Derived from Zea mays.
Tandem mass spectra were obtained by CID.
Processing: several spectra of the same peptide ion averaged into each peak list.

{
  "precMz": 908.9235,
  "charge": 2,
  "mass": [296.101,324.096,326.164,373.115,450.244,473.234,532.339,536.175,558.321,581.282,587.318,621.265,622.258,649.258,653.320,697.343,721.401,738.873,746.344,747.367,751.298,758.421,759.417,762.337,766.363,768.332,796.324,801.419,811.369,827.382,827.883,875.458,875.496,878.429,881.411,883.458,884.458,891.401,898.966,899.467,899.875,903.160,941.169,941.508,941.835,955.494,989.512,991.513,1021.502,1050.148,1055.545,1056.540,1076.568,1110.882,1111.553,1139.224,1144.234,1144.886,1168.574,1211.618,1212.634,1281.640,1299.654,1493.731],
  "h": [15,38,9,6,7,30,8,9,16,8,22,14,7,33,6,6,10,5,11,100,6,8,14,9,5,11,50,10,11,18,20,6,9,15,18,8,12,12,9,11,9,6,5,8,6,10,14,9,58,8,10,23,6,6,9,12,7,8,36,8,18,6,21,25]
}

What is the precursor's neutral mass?
1815.832 Da, found by subtracting 1.00728 from the m/z and multiplying the difference by 2.

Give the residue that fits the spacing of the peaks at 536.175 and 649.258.
For a gap of 113.083, the match is leucine or isoleucine (L/I), with residue mass 113.084.

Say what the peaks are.
450.244 is y3 +FQR; 581.282 is y4 +M; 811.369 is y6 +TE; 1021.502 is y8 +IP; 1168.574 is y9 +F; 1281.640 is y10 +L; 1493.731 is y12 +PD; 747.367 is y12^2; 827.382 is y13^2 +C[+57.0215]; 324.096 is b2 +YC[+57.0215]; 536.175 is b4 +PD; 649.258 is b5 +L; 796.324 is b6 +F; 891.401 is b7-18; 296.101 is a2; 621.265 is a5; 768.332 is a6; 326.164 is int. PDL; 373.115 is int. C[+57.0215]PD; 473.234 is int. PDLF; 622.258 is a5 isotope; 827.883 is y13^2 isotope

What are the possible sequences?
  YC[+57.0215]PDLFIPTEMFQR 99%